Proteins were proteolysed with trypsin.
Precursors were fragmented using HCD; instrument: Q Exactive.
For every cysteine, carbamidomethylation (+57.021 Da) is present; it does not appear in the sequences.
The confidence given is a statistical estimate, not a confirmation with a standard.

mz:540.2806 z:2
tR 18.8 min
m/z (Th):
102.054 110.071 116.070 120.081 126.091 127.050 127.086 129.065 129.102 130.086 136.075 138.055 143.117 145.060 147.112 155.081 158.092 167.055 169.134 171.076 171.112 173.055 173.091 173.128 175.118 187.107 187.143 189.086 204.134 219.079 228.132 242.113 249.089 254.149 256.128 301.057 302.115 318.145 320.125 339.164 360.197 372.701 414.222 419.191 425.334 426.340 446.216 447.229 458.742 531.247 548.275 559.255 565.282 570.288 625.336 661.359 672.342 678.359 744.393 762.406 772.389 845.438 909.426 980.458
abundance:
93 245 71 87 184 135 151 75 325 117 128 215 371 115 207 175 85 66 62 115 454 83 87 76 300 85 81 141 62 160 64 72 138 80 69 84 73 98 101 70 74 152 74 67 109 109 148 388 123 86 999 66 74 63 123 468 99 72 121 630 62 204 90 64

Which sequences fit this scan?
VAM[+15.9949]TLTSANR
Chance of being right: 99%
Close rivals: -

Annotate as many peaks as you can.
a_2 143.117, y_1-NH3 158.092, internal TS-H2O 171.076, b_2 171.112, y_1 175.118, internal TS 189.086, internal AM[+15.9949] 219.079, internal M[+15.9949]T 249.089, b_3-CH4SO 254.149, internal AM[+15.9949]T-H2O 302.115, b_3 318.145, internal AM[+15.9949]T 320.125, y_3 360.197, y_7-H2O 2+ 372.701, b_4 419.191, y_8-H2O 2+ 446.216, y_4 447.229, y_5-NH3 531.247, y_5 548.275, y_6 661.359, y_7-H2O 744.393, y_7 762.406, y_8-CH4SO 845.438

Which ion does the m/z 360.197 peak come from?
m/z 360.197 is identified as y_3, representing the last 3 residues (ANR), charge 1+.

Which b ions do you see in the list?
b2, b3 and b4.

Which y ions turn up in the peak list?
y1, y3, y4, y5, y6 and y7.